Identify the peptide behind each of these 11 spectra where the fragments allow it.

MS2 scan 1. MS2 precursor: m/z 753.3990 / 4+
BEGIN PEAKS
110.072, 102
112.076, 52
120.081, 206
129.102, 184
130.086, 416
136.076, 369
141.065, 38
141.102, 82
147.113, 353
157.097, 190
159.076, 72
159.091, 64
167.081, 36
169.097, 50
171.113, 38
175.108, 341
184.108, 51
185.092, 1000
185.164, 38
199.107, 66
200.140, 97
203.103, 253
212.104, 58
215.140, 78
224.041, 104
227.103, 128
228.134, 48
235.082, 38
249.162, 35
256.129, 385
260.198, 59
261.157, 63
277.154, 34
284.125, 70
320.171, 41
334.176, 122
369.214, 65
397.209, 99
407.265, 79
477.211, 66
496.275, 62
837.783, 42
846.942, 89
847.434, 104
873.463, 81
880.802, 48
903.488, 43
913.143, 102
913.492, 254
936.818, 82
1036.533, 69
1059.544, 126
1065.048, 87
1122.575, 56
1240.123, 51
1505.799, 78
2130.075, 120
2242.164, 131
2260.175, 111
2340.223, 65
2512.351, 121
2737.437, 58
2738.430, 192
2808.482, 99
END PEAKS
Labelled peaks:
  110.072 imm. H
  120.081 imm. F
  129.102 y1-18
  130.086 y1-17
  141.065 TG-18 internal
  141.102 AP-28 internal
  147.113 y1
  159.076 TG internal
  169.097 AP internal
  171.113 GL internal
  175.108 a2
  185.092 b2-18
  199.107 PE-28 internal
  203.103 b2
  215.140 IT internal
  227.103 PE internal
  256.129 b3-18
  260.198 y2
  284.125 PEG internal
  397.209 PEGL internal
  407.265 y3
  496.275 PEGLV internal
  837.783 y23^3
  846.942 y15^2
  880.802 y24^3
  903.488 y16^2
  913.143 y25^3
  936.818 y26^3
  1036.533 y18^2
  1065.048 y19^2
  1122.575 b22-17^2
  1505.799 prec^2
  2242.164 y20
  2737.437 y25
  2808.482 y26
Possible peptides:
  TTAPEGLVLGHEITGEVIETGRDVEFIK, very likely, 90%
Calculated monoisotopic mass: 3009.5659 Da; Cleavages seen: 12 of 27; Measured neutral mass: 3009.567 Da

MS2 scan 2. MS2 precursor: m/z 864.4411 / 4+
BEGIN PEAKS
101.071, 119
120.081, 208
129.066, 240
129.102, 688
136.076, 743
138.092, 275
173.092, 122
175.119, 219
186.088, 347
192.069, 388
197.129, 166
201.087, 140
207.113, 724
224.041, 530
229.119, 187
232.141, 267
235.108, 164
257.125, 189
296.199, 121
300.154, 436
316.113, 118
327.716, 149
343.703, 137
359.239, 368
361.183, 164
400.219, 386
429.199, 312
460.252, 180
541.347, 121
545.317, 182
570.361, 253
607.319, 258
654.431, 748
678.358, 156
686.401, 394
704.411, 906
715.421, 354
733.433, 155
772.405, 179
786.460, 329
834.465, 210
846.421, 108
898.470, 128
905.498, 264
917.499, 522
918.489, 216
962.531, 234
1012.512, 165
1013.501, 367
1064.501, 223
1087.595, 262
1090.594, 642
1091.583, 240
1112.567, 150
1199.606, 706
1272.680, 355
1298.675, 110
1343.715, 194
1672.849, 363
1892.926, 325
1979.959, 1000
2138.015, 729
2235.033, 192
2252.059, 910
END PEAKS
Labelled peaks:
  101.071 imm. Q
  129.066 AG internal
  129.102 y1-18
  136.076 imm. Y
  173.092 TA internal
  186.088 GQ internal
  201.087 EA internal
  257.125 AGQ internal
  545.317 y5
  570.361 b5
  715.421 y7
  733.433 b6
  772.405 y16^2
  786.460 y8
  834.465 b7
  905.498 b8
  917.499 y9
  962.531 b9
  1087.595 y11
  1090.594 b10
  1272.680 y13
  1343.715 y14
  1672.849 y17
  1892.926 y19
  1979.959 y20
  2138.015 y22
  2235.033 y23-17
  2252.059 y23
Possible peptides:
  KITNLYTAGQINGTSGYEEAAGQGIMAGINAGRK, near certain, 99%
Calculated monoisotopic mass: 3453.7311 Da; Cleavages seen: 19 of 33; Measured neutral mass: 3453.735 Da

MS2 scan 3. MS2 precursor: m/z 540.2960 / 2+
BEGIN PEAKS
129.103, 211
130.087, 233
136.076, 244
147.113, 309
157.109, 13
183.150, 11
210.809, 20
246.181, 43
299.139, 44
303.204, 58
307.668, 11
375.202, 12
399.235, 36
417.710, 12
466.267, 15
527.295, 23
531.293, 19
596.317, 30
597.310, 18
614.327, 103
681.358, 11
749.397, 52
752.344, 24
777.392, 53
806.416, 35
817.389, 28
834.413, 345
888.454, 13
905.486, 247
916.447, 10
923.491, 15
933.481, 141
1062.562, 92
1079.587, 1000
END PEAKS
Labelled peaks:
  129.103 y1-18
  130.087 y1-17
  136.076 imm. Y
  147.113 y1
  246.181 y2
  303.204 y3
  307.668 b5^2
  399.235 b3
  417.710 b7^2
  466.267 y4
  527.295 b4
  531.293 prec-18^2
  596.317 b5-18
  614.327 b5
  681.358 y6
  749.397 a6
  777.392 b6
  806.416 a7
  817.389 b7-17
  834.413 b7
  905.486 a8
  916.447 b8-17
  923.491 y8
  933.481 b8
  1079.587 prec
Possible peptides:
  RIEQSYGVK, near certain, 99%
Calculated monoisotopic mass: 1078.5771 Da; Cleavages seen: 7 of 8; Measured neutral mass: 1078.577 Da

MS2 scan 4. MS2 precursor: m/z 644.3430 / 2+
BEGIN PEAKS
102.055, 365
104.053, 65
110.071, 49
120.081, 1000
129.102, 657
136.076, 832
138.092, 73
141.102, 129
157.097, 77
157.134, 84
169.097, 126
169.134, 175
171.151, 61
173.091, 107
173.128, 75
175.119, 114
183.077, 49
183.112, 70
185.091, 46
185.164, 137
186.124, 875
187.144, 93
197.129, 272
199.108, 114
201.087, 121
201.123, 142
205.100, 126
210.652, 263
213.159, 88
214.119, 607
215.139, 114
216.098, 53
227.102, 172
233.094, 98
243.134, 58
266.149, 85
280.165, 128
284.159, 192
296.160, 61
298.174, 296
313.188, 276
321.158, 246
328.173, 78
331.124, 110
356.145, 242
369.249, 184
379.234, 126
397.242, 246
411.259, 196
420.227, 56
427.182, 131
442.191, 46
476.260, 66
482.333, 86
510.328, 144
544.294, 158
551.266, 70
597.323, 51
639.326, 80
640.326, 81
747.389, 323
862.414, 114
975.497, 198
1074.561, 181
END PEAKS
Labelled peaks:
  104.053 imm. M
  129.102 y1-18
  186.124 a2
  214.119 b2
  296.160 b3-17
  313.188 b3
  321.158 y2
  420.227 y3
  551.266 y4
  747.389 y6
  862.414 y7
  975.497 y8
  1074.561 y9
Possible peptides:
  NVVIDPVMVC[+71.0371]K, very likely, 90%
Measured neutral mass: 1286.671 Da

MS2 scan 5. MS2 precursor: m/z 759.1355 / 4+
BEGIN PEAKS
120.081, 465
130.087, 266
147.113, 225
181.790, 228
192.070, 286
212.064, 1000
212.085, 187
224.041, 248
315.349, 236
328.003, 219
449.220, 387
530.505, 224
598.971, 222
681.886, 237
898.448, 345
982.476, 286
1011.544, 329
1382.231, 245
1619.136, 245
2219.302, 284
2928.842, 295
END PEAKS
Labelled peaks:
  120.081 imm. F
  130.087 y1-17
  147.113 y1
  449.220 y3
  598.971 y15^3
  898.448 b8
  982.476 y8
  1011.544 b9
Possible peptides:
  VADDRDLLIVEENKQEALSAFDIC[+71.0371]QK, toss-up, 60%
Measured neutral mass: 3032.513 Da

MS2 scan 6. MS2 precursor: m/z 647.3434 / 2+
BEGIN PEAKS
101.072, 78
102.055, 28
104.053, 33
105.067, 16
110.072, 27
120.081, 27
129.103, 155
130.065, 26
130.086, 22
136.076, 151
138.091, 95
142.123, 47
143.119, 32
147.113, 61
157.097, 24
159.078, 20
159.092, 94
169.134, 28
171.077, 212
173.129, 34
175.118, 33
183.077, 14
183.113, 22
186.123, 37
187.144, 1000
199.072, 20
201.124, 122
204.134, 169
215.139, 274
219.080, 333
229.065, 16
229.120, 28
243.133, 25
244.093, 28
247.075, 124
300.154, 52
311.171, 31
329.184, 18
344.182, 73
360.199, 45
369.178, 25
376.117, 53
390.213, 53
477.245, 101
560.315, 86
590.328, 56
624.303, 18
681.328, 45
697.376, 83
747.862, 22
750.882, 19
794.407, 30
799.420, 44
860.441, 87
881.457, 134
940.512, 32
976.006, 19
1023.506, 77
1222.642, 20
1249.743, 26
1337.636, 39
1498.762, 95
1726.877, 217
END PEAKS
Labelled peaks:
  136.076 imm. Y
  159.078 a2
  175.118 y1
  300.154 b3
  624.303 y6
  681.328 y7
  794.407 y8
  881.457 y9
  1222.642 y12
Possible peptides:
  ADLISIGGGTYAR, very likely, 90%
Calculated monoisotopic mass: 1292.6725 Da; Cleavages seen: 7 of 12; Measured neutral mass: 1292.672 Da

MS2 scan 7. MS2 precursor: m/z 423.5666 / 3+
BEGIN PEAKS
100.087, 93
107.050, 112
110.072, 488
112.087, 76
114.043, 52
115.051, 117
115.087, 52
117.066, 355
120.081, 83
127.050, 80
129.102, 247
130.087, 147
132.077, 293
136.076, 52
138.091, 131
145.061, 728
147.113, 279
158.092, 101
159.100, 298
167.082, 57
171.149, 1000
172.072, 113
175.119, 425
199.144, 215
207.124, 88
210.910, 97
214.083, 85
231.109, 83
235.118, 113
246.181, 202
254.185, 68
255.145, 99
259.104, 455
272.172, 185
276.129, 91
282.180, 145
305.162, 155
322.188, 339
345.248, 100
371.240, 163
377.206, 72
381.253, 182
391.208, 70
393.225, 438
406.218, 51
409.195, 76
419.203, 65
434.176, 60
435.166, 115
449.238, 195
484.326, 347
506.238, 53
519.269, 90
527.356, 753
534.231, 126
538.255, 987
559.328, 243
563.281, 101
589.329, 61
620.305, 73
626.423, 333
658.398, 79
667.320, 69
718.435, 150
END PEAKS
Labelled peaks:
  110.072 imm. H
  112.087 imm. R-17
  158.092 a2
  175.119 y1
  255.145 y2-17
  272.172 y2
  276.129 b5^2
  371.240 y3
  434.176 b4-18
  435.166 b4-17
  484.326 y4
  534.231 b5-17
  718.435 y6
Possible peptides:
  QGEHVPHLVPR, near certain, 99%
Calculated monoisotopic mass: 1267.6786 Da; Cleavages seen: 5 of 10; Measured neutral mass: 1267.678 Da

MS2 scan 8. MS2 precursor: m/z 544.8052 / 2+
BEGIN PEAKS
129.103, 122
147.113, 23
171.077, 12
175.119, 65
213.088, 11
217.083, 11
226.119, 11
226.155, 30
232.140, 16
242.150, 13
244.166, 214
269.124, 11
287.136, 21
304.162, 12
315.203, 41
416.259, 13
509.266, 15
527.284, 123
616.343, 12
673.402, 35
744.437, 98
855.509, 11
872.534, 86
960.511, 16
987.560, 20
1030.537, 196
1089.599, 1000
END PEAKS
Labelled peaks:
  129.103 y1-18
  147.113 y1
  217.083 b2
  673.402 y5
  744.437 y6
  855.509 y7-17
  872.534 y7
  987.560 y8
Possible peptides:
  TDKAEQLRK, very likely, 90%
Calculated monoisotopic mass: 1087.5986 Da; Cleavages seen: 5 of 8; Measured neutral mass: 1087.596 Da

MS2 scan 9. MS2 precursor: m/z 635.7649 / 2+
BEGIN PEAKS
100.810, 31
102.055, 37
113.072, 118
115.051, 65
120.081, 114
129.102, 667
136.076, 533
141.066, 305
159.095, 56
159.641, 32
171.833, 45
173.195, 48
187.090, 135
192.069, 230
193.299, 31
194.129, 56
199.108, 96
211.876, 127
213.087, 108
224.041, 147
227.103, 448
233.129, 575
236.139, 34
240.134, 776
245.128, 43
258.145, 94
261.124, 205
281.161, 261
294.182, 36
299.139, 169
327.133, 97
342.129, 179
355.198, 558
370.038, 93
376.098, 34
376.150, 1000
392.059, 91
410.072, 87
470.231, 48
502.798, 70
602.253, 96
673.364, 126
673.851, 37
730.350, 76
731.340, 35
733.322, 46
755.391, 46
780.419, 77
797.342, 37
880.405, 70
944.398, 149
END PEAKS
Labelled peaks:
  102.055 imm. E
  120.081 imm. F
  136.076 imm. Y
  261.124 y4^2
  299.139 a2
  327.133 b2
  797.342 y6
  944.398 y7
Possible peptides:
  YYFM[Oxidation]EMNTR, toss-up, 55%
  YYFMEM[Oxidation]NTR, long shot, 35%
Measured neutral mass: 1269.515 Da

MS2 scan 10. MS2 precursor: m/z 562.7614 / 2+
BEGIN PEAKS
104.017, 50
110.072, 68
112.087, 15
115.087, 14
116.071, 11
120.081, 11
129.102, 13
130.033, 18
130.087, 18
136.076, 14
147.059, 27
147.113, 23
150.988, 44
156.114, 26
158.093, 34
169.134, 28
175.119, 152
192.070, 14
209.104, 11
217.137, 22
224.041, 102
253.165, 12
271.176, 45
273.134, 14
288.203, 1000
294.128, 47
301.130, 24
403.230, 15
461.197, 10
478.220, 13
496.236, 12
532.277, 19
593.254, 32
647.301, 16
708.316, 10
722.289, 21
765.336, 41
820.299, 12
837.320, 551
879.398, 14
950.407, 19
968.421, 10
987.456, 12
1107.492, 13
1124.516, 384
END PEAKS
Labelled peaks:
  112.087 imm. R-17
  120.081 imm. F
  147.059 a1
  158.093 y1-17
  175.119 y1
  271.176 y2-17
  288.203 y2
  294.128 a2
  403.230 y3
  461.197 b3-17
  478.220 b3
  532.277 y4
  593.254 b4
  647.301 y5
  722.289 b5
  820.299 b6-17
  837.320 b6
  950.407 b7
  1124.516 prec
Possible peptides:
  C[+71.0371]FRDEDLR, very likely, 90%
Measured neutral mass: 1123.508 Da

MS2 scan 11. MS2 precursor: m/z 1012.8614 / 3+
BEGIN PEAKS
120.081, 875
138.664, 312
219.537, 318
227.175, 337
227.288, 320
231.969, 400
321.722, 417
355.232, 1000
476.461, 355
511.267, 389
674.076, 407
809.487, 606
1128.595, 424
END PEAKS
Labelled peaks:
  120.081 imm. F
  227.175 b2
  355.232 b3
  809.487 b7
  1128.595 y10
Possible peptides:
  ILQLVNQPENNVFNGDIGEITSIFYAK, toss-up, 60%
Measured neutral mass: 3035.562 Da

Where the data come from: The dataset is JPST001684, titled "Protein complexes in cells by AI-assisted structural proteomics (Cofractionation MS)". Taxonomy: Bacillus subtilis subsp. subtilis str. 168. Proteins were proteolysed with trypsin. Acquired on Q Exactive.